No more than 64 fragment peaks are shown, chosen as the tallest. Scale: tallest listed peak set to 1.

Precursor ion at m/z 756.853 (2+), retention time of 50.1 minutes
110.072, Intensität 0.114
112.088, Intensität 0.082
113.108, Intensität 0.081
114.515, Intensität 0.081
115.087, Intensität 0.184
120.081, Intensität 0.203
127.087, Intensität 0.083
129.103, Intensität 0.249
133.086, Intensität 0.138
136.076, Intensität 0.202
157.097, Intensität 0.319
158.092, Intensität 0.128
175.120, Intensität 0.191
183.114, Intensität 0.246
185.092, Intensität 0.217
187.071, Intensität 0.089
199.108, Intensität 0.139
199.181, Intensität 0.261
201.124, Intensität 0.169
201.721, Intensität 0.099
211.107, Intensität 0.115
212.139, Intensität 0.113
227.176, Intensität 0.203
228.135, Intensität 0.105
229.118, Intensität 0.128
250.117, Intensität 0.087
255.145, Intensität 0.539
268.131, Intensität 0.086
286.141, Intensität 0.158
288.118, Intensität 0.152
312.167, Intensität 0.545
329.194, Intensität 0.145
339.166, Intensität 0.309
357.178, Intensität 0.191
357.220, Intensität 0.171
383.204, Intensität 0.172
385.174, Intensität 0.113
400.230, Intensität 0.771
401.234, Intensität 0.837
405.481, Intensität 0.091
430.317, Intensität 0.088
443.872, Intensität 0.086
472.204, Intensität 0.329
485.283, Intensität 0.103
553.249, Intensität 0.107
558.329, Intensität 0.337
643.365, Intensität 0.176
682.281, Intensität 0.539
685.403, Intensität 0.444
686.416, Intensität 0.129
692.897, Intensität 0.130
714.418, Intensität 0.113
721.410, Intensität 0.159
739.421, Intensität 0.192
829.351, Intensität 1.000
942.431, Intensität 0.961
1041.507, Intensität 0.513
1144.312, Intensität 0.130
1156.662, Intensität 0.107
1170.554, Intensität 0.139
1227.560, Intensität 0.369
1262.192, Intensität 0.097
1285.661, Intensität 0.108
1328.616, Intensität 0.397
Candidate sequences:
1) SPTGEVIFGGETM[Dioxidation]R (prob. 85%)
Modifications: dioxidation on M13
Molecular formula: C63H101N17O24S
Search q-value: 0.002
Protein match: Photosystem II CP43 reaction center protein (psbC, P56778)
Protein positions: 344-357
Protein's organism: Arabidopsis thaliana
Peak labels:
112.088,imm(R-NH3)
120.081,imm(F)
157.097,a(2)
158.092,y(1)-NH3
175.120,y(1)
185.092,b(2)
268.131,b(3)-H2O
286.141,b(3)
288.118,int(TGE)
385.174,int(PTGE)
472.204,b(5)
682.281,y(6)
829.351,y(7)
942.431,y(8)
1041.507,y(9)
1170.554,y(10)
1227.560,y(11)
1328.616,y(12)

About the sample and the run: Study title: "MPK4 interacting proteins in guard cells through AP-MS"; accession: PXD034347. Taxon: Arabidopsis thaliana. Cleaved with trypsin. Recorded with HCD fragmentation (instrument: Q Exactive).